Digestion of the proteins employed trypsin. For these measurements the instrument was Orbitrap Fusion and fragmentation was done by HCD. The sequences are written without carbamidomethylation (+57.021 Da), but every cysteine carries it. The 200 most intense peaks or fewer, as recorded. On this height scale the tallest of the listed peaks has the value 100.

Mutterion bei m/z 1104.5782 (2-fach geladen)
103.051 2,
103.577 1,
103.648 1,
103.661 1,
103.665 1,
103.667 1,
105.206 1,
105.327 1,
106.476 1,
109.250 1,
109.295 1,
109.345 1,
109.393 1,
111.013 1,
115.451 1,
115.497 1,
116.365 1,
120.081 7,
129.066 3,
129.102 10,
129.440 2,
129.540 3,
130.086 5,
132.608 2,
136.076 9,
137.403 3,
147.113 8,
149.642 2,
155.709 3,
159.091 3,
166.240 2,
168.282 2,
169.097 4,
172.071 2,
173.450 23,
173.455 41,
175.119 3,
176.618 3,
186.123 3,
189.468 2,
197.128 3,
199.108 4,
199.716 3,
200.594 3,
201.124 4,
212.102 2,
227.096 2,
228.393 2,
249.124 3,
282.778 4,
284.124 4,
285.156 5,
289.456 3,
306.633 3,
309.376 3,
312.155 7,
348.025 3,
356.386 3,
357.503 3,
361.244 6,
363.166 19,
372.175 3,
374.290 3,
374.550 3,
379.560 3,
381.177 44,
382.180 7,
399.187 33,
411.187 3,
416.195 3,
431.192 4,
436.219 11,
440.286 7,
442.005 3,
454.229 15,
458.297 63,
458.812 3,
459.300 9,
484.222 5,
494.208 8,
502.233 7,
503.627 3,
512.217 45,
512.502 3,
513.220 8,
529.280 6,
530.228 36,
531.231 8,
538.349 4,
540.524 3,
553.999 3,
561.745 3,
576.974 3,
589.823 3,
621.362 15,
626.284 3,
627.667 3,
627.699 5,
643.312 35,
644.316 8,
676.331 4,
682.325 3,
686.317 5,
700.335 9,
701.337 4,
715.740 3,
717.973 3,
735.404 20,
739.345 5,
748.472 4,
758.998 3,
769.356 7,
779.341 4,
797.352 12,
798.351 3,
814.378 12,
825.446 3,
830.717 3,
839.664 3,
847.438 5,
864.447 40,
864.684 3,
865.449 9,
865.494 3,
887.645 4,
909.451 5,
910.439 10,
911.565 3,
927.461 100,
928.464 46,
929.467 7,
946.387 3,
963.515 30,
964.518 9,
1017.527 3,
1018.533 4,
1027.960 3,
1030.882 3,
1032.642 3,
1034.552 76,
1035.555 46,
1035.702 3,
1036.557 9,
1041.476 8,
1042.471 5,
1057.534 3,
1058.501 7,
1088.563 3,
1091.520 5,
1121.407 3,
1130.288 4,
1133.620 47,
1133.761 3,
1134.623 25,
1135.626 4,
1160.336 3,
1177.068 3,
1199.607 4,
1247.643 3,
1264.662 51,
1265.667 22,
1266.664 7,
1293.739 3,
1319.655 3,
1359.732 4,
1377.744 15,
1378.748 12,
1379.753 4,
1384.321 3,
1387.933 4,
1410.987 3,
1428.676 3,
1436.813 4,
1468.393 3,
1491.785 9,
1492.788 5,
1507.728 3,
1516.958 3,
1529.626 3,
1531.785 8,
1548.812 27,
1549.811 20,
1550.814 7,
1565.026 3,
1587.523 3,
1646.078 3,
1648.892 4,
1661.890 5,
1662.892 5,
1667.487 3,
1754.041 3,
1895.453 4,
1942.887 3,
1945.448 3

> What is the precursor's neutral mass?
2207.142 Da, where the mass equals 2 times (m/z − 1.00728).

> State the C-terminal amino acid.
K (lysine).

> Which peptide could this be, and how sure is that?
  QLSSMLGNLMVAVENYPTLK, probability 99%

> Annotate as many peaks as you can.
147.113 y1 | 361.244 y3 | 458.297 y4 | 621.362 y5 | 735.404 y6 | 864.447 y7 | 963.515 y8 | 1034.552 y9 | 1133.620 y10 | 1264.662 y11 | 1377.744 y12 | 1491.785 y13 | 1548.812 y14 | 1661.890 y15 | 129.102 y1-H2O | 130.086 y1-NH3 | 440.286 y4-H2O | 1017.527 y9-NH3 | 1247.643 y11-NH3 | 1359.732 y12-H2O | 1531.785 y14-NH3 | 312.155 b3-NH3 | 399.187 b4-NH3 | 530.228 b5-NH3 | 643.312 b6-NH3 | 700.335 b7-NH3 | 814.378 b8-NH3 | 927.461 b9-NH3 | 1058.501 b10-NH3 | 172.071 internal GN | 199.108 internal PT | 201.124 internal LS | 285.156 internal LGN | 416.195 internal MLGN | 136.076 imm(Y) | 459.300 y4+i | 531.231 b5-NH3+i | 644.316 b6-NH3+i | 701.337 b7-NH3+i | 865.449 y7+i | 928.464 b9-NH3+i | 929.467 b9-NH3+2i | 964.518 y8+i | 1018.533 y9-NH3+i | 1035.555 y9+i | 1036.557 y9+2i | 1134.623 y10+i | 1135.626 y10+2i | 1265.667 y11+i | 1266.664 y11+2i | 1378.748 y12+i | 1379.753 y12+2i | 1492.788 y13+i | 1549.811 y14+i | 1550.814 y14+2i | 1662.892 y15+i